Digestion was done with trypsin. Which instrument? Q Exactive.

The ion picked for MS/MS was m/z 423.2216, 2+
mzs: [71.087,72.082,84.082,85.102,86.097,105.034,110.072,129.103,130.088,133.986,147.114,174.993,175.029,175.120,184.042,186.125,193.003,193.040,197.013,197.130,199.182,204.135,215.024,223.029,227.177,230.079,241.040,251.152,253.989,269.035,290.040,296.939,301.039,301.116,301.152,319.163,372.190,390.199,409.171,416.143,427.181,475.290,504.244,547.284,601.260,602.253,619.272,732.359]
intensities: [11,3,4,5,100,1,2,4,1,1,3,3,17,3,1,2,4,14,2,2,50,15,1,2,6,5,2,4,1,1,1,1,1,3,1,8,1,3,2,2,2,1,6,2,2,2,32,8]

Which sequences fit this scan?
LIDNADGK (confidence 99%)

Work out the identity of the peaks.
84.082 immonium K-NH3; 86.097 immonium L/I; 129.103 y1-H2O; 130.088 y1-NH3; 147.114 y1; 186.125 y2-H2O; 199.182 a2; 204.135 y2; 227.177 b2; 230.079 int. DN; 301.116 int. DNA; 301.152 y3-H2O; 319.163 y3; 372.190 y4-H2O; 390.199 y4; 416.143 int. DNAD; 504.244 y5; 601.260 y6-H2O; 619.272 y6; 732.359 y7

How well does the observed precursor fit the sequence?
From the calculated m/z, 423.2218, an error of -0.5 ppm follows.

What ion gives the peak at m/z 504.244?
Peak m/z 504.244 -> y5: the last 5 residues (NADGK), charge 1+.

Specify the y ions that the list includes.
y1, y2, y3, y4, y5, y6 and y7.